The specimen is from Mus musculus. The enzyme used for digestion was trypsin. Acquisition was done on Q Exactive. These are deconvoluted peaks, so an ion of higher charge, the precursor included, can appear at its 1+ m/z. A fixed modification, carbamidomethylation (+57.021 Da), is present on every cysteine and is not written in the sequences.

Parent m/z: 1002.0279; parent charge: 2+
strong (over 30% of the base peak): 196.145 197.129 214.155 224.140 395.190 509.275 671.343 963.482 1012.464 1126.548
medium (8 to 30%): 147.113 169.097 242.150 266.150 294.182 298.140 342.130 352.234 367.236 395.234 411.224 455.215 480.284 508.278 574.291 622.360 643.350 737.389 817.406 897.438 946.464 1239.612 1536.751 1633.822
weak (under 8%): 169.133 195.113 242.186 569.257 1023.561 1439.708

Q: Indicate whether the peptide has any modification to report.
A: Nope.

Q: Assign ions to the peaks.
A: y1+ +K 147.113, y2+ +F 294.182, y3+ +T 395.234, y4+ +N 509.275, y5+ +I 622.360, y6+ +D 737.389, y8+ +PE 963.482, y9+ +Y 1126.548, y10+ +L 1239.612, y12+ +AE 1439.708, y13+ +P 1536.751, y14+ +P 1633.822, y14++ 817.406, b2+ +QL 242.150, y8-NH3+ 946.464, b2-H2O+ 224.140, b3-H2O+ 352.234, b9-NH3+ 1023.561, a2+ 214.155, internal PA 169.097, internal PP 195.113, internal LK 242.186, internal PPA 266.150, internal PAE 298.140, internal PED 342.130, internal PAEL 411.224, internal PEDI 455.215, internal PPAEL 508.278, internal PEDIN 569.257, internal PAELY 574.291, internal PPAELY 671.343

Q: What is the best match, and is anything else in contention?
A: QLKPPAELYPEDINTFK
How sure: very strong, 99%

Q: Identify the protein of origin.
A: MICOS complex subunit Mic60 (Immt, Q8CAQ8), residues 672 to 688.

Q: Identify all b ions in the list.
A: b2.

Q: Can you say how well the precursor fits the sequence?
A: The calculated m/z equals 1002.0278; accordingly, the error equals +0.1 ppm.